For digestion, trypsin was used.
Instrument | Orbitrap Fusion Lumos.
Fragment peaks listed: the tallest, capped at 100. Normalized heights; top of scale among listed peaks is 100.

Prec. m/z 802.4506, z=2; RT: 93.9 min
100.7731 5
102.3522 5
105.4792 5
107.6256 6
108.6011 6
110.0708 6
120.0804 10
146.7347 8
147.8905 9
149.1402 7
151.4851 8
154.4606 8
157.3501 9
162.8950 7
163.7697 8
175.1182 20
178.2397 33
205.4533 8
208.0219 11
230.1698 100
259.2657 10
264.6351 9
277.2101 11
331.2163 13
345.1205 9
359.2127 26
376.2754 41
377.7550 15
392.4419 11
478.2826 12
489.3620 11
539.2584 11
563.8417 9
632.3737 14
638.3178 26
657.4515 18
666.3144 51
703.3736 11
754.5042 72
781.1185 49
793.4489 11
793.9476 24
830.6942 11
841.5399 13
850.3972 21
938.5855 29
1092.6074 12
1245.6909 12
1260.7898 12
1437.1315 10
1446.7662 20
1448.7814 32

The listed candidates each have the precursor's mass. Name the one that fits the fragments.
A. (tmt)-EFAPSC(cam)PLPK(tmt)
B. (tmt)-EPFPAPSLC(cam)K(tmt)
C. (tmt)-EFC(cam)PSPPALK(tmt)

Option C.

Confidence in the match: very strong
Labelled peaks: y1 +K(tmt) (376.2754) | y2 +L (489.3620) | y4 +PA (657.4515) | y5 +P (754.5042) | y5^2+ (377.7550) | y6 +S (841.5399) | y7 +P (938.5855) | y9 +FC(cam) (1245.6909) | b1 +(tmt)-E (359.2127) | b3 +FC(cam) (666.3144) | b5 +PS (850.3972) | a1 (331.2163) | a2 (478.2826) | a3 (638.3178) | precursor-H2O^2+ (793.4489) | precursor-NH3^2+ (793.9476) | C(cam)PS internal (345.1205) | imm. F (120.0804) | tag ion (230.1698)